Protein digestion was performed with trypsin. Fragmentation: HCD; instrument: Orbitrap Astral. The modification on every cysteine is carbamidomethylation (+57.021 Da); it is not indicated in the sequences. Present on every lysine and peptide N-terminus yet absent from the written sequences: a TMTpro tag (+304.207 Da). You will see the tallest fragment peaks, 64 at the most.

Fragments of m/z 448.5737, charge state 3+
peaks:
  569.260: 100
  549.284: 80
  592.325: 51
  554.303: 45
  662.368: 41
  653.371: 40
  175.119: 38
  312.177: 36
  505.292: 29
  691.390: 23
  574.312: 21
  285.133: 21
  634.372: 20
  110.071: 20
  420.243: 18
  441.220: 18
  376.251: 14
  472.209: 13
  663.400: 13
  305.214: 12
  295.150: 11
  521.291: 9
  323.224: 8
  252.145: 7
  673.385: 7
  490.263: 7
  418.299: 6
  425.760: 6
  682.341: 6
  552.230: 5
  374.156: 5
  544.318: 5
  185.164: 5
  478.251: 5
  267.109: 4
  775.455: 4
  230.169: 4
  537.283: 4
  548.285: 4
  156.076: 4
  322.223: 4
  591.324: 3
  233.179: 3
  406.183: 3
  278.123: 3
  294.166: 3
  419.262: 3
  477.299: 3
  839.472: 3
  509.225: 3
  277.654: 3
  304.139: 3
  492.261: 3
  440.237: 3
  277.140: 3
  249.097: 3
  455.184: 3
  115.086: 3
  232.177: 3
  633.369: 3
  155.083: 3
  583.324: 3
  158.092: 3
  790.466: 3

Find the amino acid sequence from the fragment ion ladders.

Neutral precursor mass: 1342.699 Da, from m/z 448.5737 at charge 3+.

y ions in order from the C-terminus, measured from water plus a proton (19.018):
y1 175.119: +156.101 = R
y2 312.177: +137.058 = H
y3 472.209: +160.032 = C(+57.02)
y4 569.260: +97.051 = P
y5 682.341: +113.081 = L/I
Mass difference, last y ion to MH+: 661.37 = an open gap

Stepping through the b ions from the N-terminus, beginning from a proton (1.007):
b1 420.243: +419.236 = D with the terminal +304.21
b2 549.284: +129.041 = E
b3 662.368: +113.084 = L/I
b4 775.455: +113.087 = L/I

For the matched peptide, DEIIPCHR, the calculated mass is 1342.699 Da. Telling L from I takes more than these masses.

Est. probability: 99%
Interpreted peaks:
Imm-H	110.071
y1-NH3	158.092
y1	175.119
y4++	285.133
y2-H2O	294.166
y2-NH3	295.150
intact tag	305.214
y2	312.177
b1	420.243
y3-NH3	455.184
y3	472.209
a2	521.291
b2	549.284
y4-NH3	552.230
y4	569.260
a3	634.372
b3	662.368
y5	682.341
b4	775.455